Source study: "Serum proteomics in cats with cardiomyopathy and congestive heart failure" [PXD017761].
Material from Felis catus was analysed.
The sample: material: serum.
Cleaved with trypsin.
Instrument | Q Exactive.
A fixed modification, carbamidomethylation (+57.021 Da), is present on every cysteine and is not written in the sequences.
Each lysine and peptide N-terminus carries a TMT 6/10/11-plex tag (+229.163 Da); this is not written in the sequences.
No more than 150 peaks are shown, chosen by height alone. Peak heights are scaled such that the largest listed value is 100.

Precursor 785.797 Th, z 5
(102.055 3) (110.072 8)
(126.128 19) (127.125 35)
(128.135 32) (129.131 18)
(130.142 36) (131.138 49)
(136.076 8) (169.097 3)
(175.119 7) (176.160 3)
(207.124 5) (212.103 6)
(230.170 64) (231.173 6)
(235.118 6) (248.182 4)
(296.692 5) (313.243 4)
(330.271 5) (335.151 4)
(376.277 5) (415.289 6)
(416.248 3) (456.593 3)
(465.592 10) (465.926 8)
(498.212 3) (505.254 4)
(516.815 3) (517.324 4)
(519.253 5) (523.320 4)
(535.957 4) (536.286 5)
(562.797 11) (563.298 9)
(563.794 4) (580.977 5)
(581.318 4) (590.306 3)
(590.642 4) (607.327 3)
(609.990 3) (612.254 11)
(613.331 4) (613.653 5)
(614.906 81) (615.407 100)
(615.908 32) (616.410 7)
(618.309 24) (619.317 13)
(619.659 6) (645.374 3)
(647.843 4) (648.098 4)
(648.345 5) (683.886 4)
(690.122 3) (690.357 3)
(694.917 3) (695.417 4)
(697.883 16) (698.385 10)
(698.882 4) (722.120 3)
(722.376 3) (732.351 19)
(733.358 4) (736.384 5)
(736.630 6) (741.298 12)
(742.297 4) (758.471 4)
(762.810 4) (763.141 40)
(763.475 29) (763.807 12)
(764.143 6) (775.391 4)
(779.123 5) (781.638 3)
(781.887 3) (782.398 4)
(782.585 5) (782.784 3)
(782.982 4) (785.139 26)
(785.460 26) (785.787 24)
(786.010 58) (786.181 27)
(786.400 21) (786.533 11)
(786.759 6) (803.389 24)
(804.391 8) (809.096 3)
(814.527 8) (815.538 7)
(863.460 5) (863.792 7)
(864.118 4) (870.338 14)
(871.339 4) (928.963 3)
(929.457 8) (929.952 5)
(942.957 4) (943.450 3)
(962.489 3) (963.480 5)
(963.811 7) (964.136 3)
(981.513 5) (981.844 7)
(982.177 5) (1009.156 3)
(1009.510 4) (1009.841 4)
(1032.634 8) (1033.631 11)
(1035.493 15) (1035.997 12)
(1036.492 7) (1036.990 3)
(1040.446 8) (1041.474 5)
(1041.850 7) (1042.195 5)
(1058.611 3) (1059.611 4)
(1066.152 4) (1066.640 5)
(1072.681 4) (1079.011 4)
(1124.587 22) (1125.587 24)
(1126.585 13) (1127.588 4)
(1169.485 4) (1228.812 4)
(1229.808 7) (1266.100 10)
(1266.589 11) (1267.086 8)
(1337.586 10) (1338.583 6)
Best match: WSDNAPHKPNYSPDKYPAEGLEENYCR [90%]
Elemental formula: C166[13C]12H261N42[15N]3O53S; Monoisotopic mass: 3923.9146 Da; Bond coverage: 22 of 26; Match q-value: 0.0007; Protein match: Plasminogen (PLG, A0ABI7ZLQ3); Position in protein: 127-153; Species: Felis catus; Neutral mass: 3923.949 Da
Fragment ions: 102.06 immonium E; 110.07 immonium H; 126.13 reporter; 127.13 reporter; 128.14 reporter; 129.13 reporter; 130.14 reporter; 131.14 reporter; 136.08 immonium Y; 175.12 y1; 230.17 whole tag; 231.17 whole tag iso1; 335.15 y2; 416.25 b1; 465.59 b8^3; 465.93 b8^3 iso1; 498.21 y3; 519.25 b7^2; 535.96 b10^3; 590.31 b11^3; 590.64 b11^3 iso1; 612.25 y4; 618.31 b3; 619.32 b3 iso1; 697.88 b8^2; 698.39 b8^2 iso1; 698.88 b8^2 iso2; 732.35 b4; 733.36 b4 iso1; 741.30 y5; 742.30 y5 iso1; 775.39 a5; 785.79 precursor^5; 803.39 b5; 804.39 b5 iso1; 809.10 b15^3; 863.46 b16^3; 863.79 b16^3 iso1; 870.34 y6; 871.34 y6 iso1; 929.46 y13^2; 929.95 y13^2 iso1; 962.49 b19^3; 963.48 y20^3; 963.81 y20^3 iso1; 981.51 b20^3; 981.84 b20^3 iso1; 982.18 b20^3 iso2; 1009.16 y21^3; 1035.49 y15^2; 1036.00 y15^2 iso1; 1036.49 y15^2 iso2; 1036.99 y15^2 iso3; 1040.45 y8; 1079.01 y16^2; 1169.49 y9; 1266.10 y19^2; 1337.59 y11; 1338.58 y11 iso1